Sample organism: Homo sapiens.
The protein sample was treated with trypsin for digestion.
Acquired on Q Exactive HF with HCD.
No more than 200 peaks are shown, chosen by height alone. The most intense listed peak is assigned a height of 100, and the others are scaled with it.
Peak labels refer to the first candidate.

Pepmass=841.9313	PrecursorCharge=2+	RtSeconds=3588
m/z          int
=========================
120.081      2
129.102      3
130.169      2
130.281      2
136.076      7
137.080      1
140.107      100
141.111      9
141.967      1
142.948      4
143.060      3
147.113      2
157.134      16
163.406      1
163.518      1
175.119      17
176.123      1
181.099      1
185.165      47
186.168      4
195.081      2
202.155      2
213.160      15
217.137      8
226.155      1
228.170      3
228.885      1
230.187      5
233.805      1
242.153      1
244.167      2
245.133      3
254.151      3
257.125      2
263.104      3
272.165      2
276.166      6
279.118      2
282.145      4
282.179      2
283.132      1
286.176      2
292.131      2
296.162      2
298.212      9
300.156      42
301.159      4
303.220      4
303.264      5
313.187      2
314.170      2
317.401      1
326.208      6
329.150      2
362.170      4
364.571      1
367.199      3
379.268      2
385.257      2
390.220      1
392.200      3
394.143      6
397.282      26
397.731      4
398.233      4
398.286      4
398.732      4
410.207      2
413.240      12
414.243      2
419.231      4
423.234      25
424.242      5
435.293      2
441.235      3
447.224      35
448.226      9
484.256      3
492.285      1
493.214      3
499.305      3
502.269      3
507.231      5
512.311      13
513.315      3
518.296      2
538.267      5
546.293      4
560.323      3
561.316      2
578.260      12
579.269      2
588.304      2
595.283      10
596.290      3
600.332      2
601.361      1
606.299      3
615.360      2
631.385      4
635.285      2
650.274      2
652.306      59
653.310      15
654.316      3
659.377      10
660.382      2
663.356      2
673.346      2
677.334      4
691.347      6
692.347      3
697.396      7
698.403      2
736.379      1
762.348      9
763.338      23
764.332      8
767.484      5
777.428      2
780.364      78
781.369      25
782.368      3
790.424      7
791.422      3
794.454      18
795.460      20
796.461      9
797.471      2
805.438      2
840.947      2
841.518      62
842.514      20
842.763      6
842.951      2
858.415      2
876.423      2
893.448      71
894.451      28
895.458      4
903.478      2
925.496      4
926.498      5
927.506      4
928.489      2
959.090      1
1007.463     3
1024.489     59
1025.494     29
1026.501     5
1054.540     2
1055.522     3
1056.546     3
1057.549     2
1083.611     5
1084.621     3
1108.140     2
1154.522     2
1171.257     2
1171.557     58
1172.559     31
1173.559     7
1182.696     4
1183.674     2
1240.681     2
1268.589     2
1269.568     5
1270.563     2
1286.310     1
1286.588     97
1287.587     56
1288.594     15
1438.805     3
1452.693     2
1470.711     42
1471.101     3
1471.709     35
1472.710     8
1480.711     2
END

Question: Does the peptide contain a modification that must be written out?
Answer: Yes. The peptide carries the following: propionylation on K3.

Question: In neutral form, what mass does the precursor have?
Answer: Neutral mass = 2 × (m/z − 1.00728) = 1681.848 Da.

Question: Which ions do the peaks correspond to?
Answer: y1 (175.119), y2 (276.166), y3 (423.234), y4 (538.267), y5 (595.283), y6 (652.306), y7 (780.364), y8 (893.448), y8^2 (447.224), y9 (1024.489), y10 (1171.557), y11 (1286.588), y12 (1470.711), b2 (213.160), b3 (397.282), b4 (512.311), b5 (659.377), b6 (790.424), y5-NH3 (578.260), y6-NH3 (635.285), y7-H2O (762.348), y7-NH3 (763.338), y8-NH3 (876.423), y9-NH3 (1007.463), y10-NH3 (1154.522), y11-NH3 (1269.568), y12-H2O (1452.693), b3-H2O (379.268), a2 (185.165), a5 (631.385), internal MI-CO (217.137), internal MI (245.133), internal DF (263.104), internal FM (279.118), internal IK(prop) (298.212), internal K(prop)D (300.156), internal FMI (392.200), internal DFM (394.143), internal IK(prop)D (413.240), internal DFMI (507.231), immonium F (120.081), y1 M+1 (176.123), a2 M+1 (186.168), internal K(prop)D M+1 (301.159), b3 M+1 (398.286), internal IK(prop)D M+1 (414.243), b4 M+1 (513.315), y5 M+1 (596.290), y6 M+1 (653.310), y6 M+2 (654.316), b5 M+1 (660.382), y7 M+1 (781.369), y7 M+2 (782.368), b6 M+1 (791.422), y8 M+1 (894.451), y8 M+2 (895.458), y9 M+1 (1025.494), y9 M+2 (1026.501), y10 M+1 (1172.559), y10 M+2 (1173.559), y11-NH3 M+1 (1270.563), y11 M+1 (1287.587), y11 M+2 (1288.594), y12 M+1 (1471.709), y12 M+2 (1472.710)

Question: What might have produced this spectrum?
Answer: VIK(prop)DFMIQGGDFTR
Probability: 90%

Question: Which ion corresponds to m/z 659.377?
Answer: m/z 659.377 is due to b5, that is, the first 5 residues (VIKDF), charge 1+.